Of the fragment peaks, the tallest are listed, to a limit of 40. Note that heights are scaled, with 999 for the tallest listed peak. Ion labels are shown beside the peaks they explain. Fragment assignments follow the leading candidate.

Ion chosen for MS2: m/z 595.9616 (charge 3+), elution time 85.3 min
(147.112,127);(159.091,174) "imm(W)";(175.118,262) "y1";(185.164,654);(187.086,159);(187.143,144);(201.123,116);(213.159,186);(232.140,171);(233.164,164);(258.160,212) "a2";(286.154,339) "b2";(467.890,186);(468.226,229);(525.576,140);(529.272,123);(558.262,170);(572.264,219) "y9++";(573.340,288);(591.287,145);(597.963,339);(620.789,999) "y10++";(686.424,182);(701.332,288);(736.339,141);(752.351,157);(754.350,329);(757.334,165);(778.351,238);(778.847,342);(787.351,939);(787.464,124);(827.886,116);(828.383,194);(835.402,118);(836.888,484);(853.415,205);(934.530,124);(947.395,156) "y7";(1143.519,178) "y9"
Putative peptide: VWFLPPVC(+57.02)MAHC(+57.02)IR 90%
Chemical formula: C82H124N22O17S3
Calculated monoisotopic mass: 1784.8677 Da
Explained intensity: 25%
Bond coverage: 5 of 13
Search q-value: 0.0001
Organism: Homo sapiens
Order not shown by the fragments: V1-W2, F3-L4, P6-V7, C8-I13
Probable co-eluting peptide: HPQLDYVFTLAQNLK, 3+, precursor 596.32. Ions: 147.112 [y1], 591.287 [b5], 754.350 [b6], 787.464 [y7], 853.415 [b7], 934.530 [y8]

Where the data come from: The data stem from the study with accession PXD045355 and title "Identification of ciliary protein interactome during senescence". Sample: Homo sapiens. Conditions of this sample: strain: RPTEC/TERT1; material: renal proximal tubular epithelial cells; genotype: APEX2 only; extract: streptavidin enrichment of biotinylated proteins. The proteins had been digested by trypsin. Measurements were performed with Q Exactive as the instrument.